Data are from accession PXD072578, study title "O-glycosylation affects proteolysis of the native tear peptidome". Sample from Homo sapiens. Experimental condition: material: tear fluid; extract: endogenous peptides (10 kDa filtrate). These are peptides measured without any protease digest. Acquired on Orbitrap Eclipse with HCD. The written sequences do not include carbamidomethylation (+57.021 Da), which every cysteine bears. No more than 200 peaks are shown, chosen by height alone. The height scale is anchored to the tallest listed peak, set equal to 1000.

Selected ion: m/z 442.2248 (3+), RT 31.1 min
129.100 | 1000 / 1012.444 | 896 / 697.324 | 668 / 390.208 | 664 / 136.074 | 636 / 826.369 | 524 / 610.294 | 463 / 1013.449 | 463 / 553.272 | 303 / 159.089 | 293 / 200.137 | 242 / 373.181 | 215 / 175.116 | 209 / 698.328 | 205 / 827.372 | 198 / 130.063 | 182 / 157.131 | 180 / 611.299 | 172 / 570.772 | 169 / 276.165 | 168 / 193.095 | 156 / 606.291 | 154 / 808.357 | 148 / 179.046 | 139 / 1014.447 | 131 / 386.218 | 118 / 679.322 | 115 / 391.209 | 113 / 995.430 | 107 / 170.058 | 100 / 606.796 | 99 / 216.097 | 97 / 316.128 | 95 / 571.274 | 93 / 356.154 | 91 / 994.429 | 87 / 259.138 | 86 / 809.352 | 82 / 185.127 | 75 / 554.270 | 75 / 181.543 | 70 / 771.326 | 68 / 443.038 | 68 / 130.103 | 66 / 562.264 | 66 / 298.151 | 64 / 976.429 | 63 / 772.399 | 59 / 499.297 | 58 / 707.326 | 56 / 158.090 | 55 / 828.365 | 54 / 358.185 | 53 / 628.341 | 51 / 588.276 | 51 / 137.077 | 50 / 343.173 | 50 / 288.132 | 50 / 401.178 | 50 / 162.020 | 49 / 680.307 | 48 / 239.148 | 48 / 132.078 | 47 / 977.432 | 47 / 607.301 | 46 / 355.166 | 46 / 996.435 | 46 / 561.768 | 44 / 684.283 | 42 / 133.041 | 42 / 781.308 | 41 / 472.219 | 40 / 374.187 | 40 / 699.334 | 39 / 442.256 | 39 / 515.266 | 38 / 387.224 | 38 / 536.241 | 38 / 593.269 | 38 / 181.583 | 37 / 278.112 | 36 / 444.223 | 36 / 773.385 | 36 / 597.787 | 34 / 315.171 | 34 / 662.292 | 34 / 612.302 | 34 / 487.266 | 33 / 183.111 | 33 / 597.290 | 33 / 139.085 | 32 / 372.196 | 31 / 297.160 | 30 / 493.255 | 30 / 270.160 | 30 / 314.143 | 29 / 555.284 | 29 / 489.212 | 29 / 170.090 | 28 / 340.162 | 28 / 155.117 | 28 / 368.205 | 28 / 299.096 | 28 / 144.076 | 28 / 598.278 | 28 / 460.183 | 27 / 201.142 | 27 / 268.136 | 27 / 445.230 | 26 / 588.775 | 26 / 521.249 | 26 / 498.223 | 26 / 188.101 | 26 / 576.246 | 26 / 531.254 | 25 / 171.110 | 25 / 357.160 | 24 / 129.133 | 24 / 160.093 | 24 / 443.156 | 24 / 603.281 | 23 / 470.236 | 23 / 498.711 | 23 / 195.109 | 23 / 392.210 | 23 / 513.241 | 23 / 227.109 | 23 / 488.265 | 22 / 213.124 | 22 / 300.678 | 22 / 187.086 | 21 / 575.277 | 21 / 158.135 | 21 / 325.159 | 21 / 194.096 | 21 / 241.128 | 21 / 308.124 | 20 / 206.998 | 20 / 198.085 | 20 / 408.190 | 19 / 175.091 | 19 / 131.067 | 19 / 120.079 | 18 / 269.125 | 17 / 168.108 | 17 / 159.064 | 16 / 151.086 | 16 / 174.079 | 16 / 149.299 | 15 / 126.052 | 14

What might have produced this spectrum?
LAKWESGYNTR
ID confidence: 99%

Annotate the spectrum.
136.07	imm Y
137.08	imm Y isotope
157.13	a2+
158.09	y1-NH3+
158.14	a2+ isotope
159.09	imm W
160.09	imm W isotope
175.12	y1+
185.13	b2+
188.10	int NT-CO
198.09	int NT-H2O
200.14	int AK
201.14	int AK isotope
216.10	int NT
259.14	y2-NH3+
268.14	y4-H2O++
276.17	y2+
278.11	int YN
288.13	int WE-CO
308.12	int SGY
316.13	int WE
340.16	y6-H2O++
358.19	b6++
372.20	y3-H2O+
373.18	y3-NH3+
374.19	y3-NH3+ isotope
386.22	int AKW
387.22	int AKW isotope
390.21	y3+
391.21	y3+ isotope
392.21	y3+ 2nd isotope
444.22	int KWE
460.18	int WESG
499.30	b4+
531.25	int KWES
536.24	y4-NH3+
553.27	y4+
554.27	y4+ isotope
561.77	y9-H2O++
562.26	y9-NH3++
570.77	y9++
571.27	y9++ isotope
593.27	y5-NH3+
597.29	y10-H2O++
597.79	y10-NH3++
606.29	y10++
606.80	y10++ isotope
607.30	y10++ 2nd isotope
610.29	y5+
611.30	y5+ isotope
612.30	y5+ 2nd isotope
628.34	b5+
679.32	y6-H2O+
680.31	y6-NH3+
697.32	y6+
698.33	y6+ isotope
699.33	y6+ 2nd isotope
772.40	b7+
808.36	y7-H2O+
826.37	y7+
827.37	y7+ isotope
994.43	y8-H2O+
995.43	y8-NH3+
996.44	y8-NH3+ isotope
1012.44	y8+
1013.45	y8+ isotope
1014.45	y8+ 2nd isotope

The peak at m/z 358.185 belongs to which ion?
The ion b6++ accounts for m/z 358.185: the first 6 residues (LAKWES), charge 2+.

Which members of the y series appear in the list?
y1, y2, y3, y4, y5, y6, y7, y8, y9 and y10.

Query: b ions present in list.
b2, b4, b5, b6 and b7.